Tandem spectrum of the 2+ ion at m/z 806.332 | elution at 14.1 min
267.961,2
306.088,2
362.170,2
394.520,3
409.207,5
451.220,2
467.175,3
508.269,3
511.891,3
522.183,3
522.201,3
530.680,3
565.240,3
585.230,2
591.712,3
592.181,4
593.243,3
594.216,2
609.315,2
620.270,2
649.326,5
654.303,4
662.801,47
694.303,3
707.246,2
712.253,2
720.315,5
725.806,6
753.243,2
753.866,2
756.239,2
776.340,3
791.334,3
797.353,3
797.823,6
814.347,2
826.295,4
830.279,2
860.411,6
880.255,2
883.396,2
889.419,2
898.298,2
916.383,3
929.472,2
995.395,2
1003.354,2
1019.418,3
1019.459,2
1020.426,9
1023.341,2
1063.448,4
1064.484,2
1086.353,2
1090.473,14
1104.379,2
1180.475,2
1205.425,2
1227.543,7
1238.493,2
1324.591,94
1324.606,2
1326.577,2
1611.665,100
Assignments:
409.207 y3
508.269 y4
609.315 y5
1019.459 y8
1090.473 y9
1227.543 y10
1324.606 y11
662.801 y11²⁺
720.315 y12²⁺
522.201 b4
1003.354 b8
898.298 b7-H2O
593.243 b10-H2O²⁺
797.823 p-NH3²⁺
1611.665 p
362.170 internal VFD
451.220 internal YSTV
Leading candidate: [Carbamidomethyl]-DDPHAC[Carbamidomethyl]YSTVFDK (prob. 55%) / D[Carbamidomethyl]DPHAC[Carbamidomethyl]YSTVFDK (prob. 20%)
Precursor neutral mass: 1610.649 Da

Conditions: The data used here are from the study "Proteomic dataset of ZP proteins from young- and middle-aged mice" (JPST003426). The sample was prepared from Mus musculus. Sample conditions: material: zona pellucida from MII oocytes. The sample was digested using trypsin.